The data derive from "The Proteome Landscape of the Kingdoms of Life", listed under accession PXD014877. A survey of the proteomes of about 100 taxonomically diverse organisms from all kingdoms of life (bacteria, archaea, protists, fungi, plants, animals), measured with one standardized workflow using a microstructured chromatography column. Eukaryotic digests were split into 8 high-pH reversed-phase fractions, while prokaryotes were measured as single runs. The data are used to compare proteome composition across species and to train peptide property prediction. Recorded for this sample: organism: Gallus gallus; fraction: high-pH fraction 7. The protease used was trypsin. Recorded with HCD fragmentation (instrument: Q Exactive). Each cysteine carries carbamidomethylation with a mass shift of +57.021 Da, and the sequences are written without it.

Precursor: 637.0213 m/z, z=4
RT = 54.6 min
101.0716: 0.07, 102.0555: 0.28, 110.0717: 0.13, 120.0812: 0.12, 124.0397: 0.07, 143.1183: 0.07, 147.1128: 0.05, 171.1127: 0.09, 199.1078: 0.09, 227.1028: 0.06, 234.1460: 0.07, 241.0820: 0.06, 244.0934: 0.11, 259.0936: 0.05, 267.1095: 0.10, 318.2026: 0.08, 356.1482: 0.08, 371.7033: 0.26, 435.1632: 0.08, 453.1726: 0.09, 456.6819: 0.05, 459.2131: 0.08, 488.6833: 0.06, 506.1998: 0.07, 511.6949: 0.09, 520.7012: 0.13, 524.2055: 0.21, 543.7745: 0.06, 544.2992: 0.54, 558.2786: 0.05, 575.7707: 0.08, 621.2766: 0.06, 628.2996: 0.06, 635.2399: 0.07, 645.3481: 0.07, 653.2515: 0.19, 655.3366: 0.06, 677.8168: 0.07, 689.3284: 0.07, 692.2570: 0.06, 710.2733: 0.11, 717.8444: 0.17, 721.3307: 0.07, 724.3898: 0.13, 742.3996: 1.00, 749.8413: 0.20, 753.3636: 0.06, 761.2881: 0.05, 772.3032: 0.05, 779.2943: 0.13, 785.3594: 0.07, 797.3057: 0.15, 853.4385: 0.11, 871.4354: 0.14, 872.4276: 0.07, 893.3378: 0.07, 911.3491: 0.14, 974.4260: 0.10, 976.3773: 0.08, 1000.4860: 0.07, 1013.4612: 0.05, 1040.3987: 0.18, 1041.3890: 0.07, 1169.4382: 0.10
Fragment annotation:
y3 +HM[Oxidation]R: 459.2131
y4 +V: 558.2786
y10²⁺: 575.7707
y12²⁺ +GF: 677.8168
y13²⁺ +S: 721.3307
y14²⁺ +G: 749.8413
y15²⁺ +A: 785.3594
b11²⁺: 488.6833
b12²⁺ +A: 524.2055
y10-CH4SO²⁺: 543.7745
y13-CH4SO²⁺: 689.3284
y14-CH4SO²⁺: 717.8444
y15-CH4SO²⁺: 753.3636
imm(H): 110.0717
imm(F): 120.0812
Shortlist:
#1 GM[Oxidation]GGHGYGAGDAGSGFHGGGHFVHM[Oxidation]R	0.90
Chemical formula: C107H149N37O33S2; Calculated mass: 2544.0560 Da; Mass error: +0.0 ppm; Matched intensity: 20%; Bond coverage: 7 of 25; Order not shown by the fragments: G1-D11, G15-F16, H17-F22, H24-R26